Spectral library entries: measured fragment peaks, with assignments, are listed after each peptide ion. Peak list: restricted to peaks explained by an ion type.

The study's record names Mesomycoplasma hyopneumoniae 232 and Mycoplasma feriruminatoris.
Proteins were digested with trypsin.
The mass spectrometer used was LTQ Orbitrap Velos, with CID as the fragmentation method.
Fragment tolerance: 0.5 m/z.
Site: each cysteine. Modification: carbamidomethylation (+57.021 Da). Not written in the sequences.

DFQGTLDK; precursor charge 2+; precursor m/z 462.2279
147.01; 22 (y1)
235.04; 543 (a2)
262.07; 86 (y2)
263.04; 273 (b2)
322.23; 88 (y6-18(2+))
331.25; 77 (y6(2+))
373.05; 105 (b3-18)
375.16; 77 (y3)
391.12; 132 (b3)
404.76; 85 (y7(2+))
476.27; 57 (y4)
515.25; 86 (y5-18)
533.28; 999 (y5)
534.26; 117 (y5 13C)
643.30; 77 (y6-18)
644.29; 252 (b6-18 or y6-17)
661.32; 843 (y6)
662.29; 161 (b6)
777.32; 38 (b7)
Confidence: 99%

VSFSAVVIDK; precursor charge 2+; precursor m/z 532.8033
159.08; 48 (a2)
187.04; 148 (b2)
262.11; 96 (y2)
316.13; 149 (b3-18)
375.17; 189 (y3)
376.26; 39 (y3 13C)
403.19; 52 (b4-18)
421.21; 73 (b4)
430.81; 134 (y8-18(2+))
439.82; 448 (y8(2+))
456.28; 44 (y4-18)
474.28; 433 (y4)
475.27; 59 (y4 13C)
483.21; 44 (y9(2+))
492.27; 96 (b5)
573.33; 486 (y5)
574.36; 78 (y5 13C)
591.30; 68 (b6)
644.39; 454 (y6)
645.38; 98 (y6 13C)
672.39; 38 (b7-18)
690.48; 53 (b7)
731.41; 650 (y7)
732.40; 141 (y7 13C)
803.46; 37 (b8)
860.45; 54 (y8-18)
878.50; 999 (y8)
879.50; 326 (y8 13C)
947.50; 60 (y9-18)
965.53; 288 (y9)
966.55; 124 (y9 13C)
Confidence: 99%

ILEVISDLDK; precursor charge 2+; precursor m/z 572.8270
199.13; 157 (a2)
227.07; 250 (b2)
356.16; 180 (b3)
427.23; 69 (a4)
455.27; 224 (b4)
456.24; 51 (b4 13C)
472.25; 199 (y4-18)
490.33; 135 (y4)
491.31; 56 (y4 13C)
516.31; 193 (y9(2+))
577.27; 113 (y5)
690.36; 632 (y6)
691.40; 145 (y6 13C)
789.43; 566 (y7)
790.48; 183 (y7 13C)
900.57; 47 (y8-18)
918.47; 999 (y8)
919.45; 382 (y8 13C)
1031.58; 101 (y9)
1032.51; 40 (y9 13C)
Confidence: 99%

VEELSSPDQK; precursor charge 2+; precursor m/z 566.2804
201.03; 132 (a2)
229.06; 316 (b2)
275.03; 127 (y2)
358.13; 260 (b3)
443.29; 137 (a4 or y8-18(2+))
471.24; 260 (b4)
487.28; 459 (y4)
574.24; 303 (y5)
627.34; 117 (b6-18)
645.33; 110 (b6)
661.33; 999 (y6)
662.34; 193 (y6 13C)
774.39; 367 (y7)
775.39; 128 (y7 13C)
903.43; 825 (y8)
904.46; 183 (y8 13C)
Confidence: 99%

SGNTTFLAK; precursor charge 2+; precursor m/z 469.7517
145.00; 56 (b2)
147.13; 53 (y1)
218.09; 122 (y2)
331.31; 152 (y3)
360.12; 114 (b4)
388.84; 999 (y7-18(2+))
397.82; 229 (y7(2+))
417.41; 269 (y8-18(2+))
478.29; 226 (y4)
579.35; 454 (y5)
580.35; 89 (y5 13C)
590.17; 52 (b6-18)
662.41; 64 (y6-18)
680.47; 477 (y6)
681.40; 105 (y6 13C)
703.32; 69 (b7-18)
704.39; 99 (b7-17)
774.34; 81 (b8-18)
775.36; 122 (b8-17)
776.40; 188 (y7-18)
794.44; 247 (y7)
795.49; 88 (y7 13C)
851.50; 51 (y8)
Confidence: 99%